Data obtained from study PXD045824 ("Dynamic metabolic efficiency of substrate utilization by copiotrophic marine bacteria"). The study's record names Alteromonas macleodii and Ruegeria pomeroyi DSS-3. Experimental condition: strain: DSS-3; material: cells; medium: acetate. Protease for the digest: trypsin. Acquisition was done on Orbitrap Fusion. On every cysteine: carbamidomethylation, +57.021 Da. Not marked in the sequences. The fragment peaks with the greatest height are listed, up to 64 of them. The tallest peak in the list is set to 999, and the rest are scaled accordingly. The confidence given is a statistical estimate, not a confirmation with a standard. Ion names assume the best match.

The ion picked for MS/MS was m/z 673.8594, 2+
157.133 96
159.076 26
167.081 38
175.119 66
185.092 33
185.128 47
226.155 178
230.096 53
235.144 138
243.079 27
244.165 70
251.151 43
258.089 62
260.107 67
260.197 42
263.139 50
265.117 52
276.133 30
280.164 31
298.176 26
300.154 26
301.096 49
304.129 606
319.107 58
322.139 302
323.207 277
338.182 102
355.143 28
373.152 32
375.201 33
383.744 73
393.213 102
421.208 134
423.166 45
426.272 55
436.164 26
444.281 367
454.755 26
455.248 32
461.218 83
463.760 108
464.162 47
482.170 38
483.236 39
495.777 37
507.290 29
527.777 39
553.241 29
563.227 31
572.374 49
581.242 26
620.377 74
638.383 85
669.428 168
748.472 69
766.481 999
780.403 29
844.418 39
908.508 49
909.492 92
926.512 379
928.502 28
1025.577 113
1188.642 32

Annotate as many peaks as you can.
766.481 = y7; 304.129 = b3-H2O; 926.512 = y8; 444.281 = y4; 322.139 = b3; 323.207 = internal PPK; 226.155 = internal PK; 669.428 = y6; 235.144 = internal YV-CO; 421.208 = b4; 1025.577 = y9; 463.760 = y8^2+; 393.213 = a4; 909.492 = y8-NH3; 620.377 = internal PPKPSL; 383.744 = y7^2+; 748.472 = y7-H2O; 260.107 = internal VC; 258.089 = internal CP; 426.272 = y4-H2O; 230.096 = internal CP-CO; 265.117 = internal TY; 263.139 = internal YV; 908.508 = y8-H2O; 572.374 = y5; 423.166 = internal YVC; 260.197 = y2; 483.236 = internal CPPK; 167.081 = internal PS-H2O; 185.092 = internal PS; 1188.642 = y10; 455.248 = y8-NH3^2+; 563.227 = b5-H2O; 280.164 = internal PSL-H2O; 553.241 = a5; 507.290 = internal PPKPS; 355.143 = internal CPP; 454.755 = y8-H2O^2+; 298.176 = internal PSL; 159.076 = b2; 581.242 = b5

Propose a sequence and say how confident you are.
GTYVCPPKPSLK
Certainty: almost certain